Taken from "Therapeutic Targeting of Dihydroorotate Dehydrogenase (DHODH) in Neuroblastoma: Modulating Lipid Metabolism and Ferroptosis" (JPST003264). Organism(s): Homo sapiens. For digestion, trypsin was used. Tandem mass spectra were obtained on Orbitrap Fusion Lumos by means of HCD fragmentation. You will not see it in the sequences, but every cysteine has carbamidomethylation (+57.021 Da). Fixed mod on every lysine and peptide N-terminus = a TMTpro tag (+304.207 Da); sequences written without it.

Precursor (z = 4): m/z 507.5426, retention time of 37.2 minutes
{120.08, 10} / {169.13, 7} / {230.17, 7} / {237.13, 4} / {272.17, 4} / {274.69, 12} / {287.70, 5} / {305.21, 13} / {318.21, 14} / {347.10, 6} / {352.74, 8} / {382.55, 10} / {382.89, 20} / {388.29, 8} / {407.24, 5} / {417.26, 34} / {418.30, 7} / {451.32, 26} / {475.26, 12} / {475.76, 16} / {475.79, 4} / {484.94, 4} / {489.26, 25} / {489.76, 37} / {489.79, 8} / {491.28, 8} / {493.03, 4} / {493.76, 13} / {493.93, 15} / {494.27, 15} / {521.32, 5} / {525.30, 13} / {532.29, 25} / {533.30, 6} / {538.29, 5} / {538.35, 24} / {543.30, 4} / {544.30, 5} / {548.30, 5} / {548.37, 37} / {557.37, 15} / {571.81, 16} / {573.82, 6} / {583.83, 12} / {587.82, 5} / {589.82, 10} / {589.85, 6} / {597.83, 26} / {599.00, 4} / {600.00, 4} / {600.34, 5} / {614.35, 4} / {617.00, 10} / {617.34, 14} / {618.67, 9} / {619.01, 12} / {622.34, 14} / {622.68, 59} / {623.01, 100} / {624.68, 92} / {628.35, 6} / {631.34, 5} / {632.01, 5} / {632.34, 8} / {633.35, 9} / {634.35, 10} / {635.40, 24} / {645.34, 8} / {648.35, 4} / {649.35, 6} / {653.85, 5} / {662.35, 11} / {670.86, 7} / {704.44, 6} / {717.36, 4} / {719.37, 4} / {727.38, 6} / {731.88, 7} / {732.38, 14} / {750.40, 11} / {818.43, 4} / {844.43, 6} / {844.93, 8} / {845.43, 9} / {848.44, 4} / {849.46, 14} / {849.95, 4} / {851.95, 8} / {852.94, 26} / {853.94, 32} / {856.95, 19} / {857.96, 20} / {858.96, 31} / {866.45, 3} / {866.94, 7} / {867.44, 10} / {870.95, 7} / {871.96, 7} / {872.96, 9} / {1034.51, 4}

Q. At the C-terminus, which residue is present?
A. Residue: lysine (K).

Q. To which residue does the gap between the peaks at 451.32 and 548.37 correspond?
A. Gap: 97.05 | Match: proline (P) | Residue mass: 97.05

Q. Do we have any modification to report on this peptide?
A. No, none to report.

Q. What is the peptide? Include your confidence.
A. {"IRFQESEERPK": "secure"}

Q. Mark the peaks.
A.
548.37	y2
417.26	y4^2
597.83	b7^2
451.32	y1
557.37	b2-17
494.27	b9^3 isotope
493.93	b9^3
525.30	y6^2
305.21	intact tag
274.69	y2^2
662.35	b8^2
120.08	imm. F
589.82	y7^2
489.79	b5^2
352.74	y3^2
645.34	y8-17^2
418.30	b1
731.88	b9-17^2
533.30	b6^2
704.44	b3-17
727.38	y9^2
653.85	y8^2
287.70	b2^2